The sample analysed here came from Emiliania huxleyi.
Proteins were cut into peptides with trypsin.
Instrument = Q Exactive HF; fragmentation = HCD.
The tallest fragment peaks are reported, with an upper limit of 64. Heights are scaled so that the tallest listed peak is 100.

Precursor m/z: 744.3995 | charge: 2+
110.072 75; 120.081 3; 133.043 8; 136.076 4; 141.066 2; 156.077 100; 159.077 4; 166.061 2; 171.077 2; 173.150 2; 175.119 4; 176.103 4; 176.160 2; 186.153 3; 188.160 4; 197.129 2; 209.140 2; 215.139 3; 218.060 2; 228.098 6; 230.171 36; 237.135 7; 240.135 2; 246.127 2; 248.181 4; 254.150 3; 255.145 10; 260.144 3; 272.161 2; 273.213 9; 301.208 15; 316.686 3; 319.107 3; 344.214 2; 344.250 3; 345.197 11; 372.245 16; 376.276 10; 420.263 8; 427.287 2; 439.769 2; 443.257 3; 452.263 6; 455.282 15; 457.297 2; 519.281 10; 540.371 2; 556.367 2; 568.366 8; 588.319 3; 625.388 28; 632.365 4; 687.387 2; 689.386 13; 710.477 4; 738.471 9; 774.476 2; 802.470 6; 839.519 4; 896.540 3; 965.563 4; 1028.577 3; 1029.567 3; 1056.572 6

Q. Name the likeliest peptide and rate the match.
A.
1. [TMT6plex]-AAM[Oxidation]LGITGC[Carbamidomethyl]LVH (very high)

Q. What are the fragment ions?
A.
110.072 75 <imm H>; 120.081 3 <?>; 133.043 8 <imm C(cam)>; 136.076 4 <?>; 141.066 2 <internal TG-H2O>; 156.077 100 <y1>; 159.077 4 <internal TG>; 166.061 2 <?>; 171.077 2 <?>; 173.150 2 <?>; 175.119 4 <?>; 176.103 4 <?>; 176.160 2 <?>; 186.153 3 <?>; 188.160 4 <?>; 197.129 2 <internal IT-H2O>; 209.140 2 <?>; 215.139 3 <internal IT>; 218.060 2 <internal GC[Carbamidomethyl]>; 228.098 6 <?>; 230.171 36 <whole tag>; 237.135 7 <y2-H2O>; 240.135 2 <?>; 246.127 2 <?>; 248.181 4 <?>; 254.150 3 <internal GIT-H2O>; 255.145 10 <y2>; 260.144 3 <?>; 272.161 2 <internal GIT>; 273.213 9 <a1>; 301.208 15 <b1>; 316.686 3 <?>; 319.107 3 <internal TGC[Carbamidomethyl]>; 344.214 2 <?>; 344.250 3 <a2>; 345.197 11 <?>; 372.245 16 <b2>; 376.276 10 <?>; 420.263 8 <?>; 427.287 2 <?>; 439.769 2 <?>; 443.257 3 <?>; 452.263 6 <?>; 455.282 15 <b3-CH4SO>; 457.297 2 <?>; 519.281 10 <b3>; 540.371 2 <?>; 556.367 2 <?>; 568.366 8 <b4-CH4SO>; 588.319 3 <?>; 625.388 28 <b5-CH4SO>; 632.365 4 <b4>; 687.387 2 <?>; 689.386 13 <b5>; 710.477 4 <?>; 738.471 9 <b6-CH4SO>; 774.476 2 <a6>; 802.470 6 <b6>; 839.519 4 <b7-CH4SO>; 896.540 3 <b8-CH4SO>; 965.563 4 <?>; 1028.577 3 <?>; 1029.567 3 <?>; 1056.572 6 <b9-CH4SO>

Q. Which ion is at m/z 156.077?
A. The peak at m/z 156.077 belongs to y1, i.e. the last residue (H), charge 1+.

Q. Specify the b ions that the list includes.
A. b1, b2, b3, b4, b5 and b6.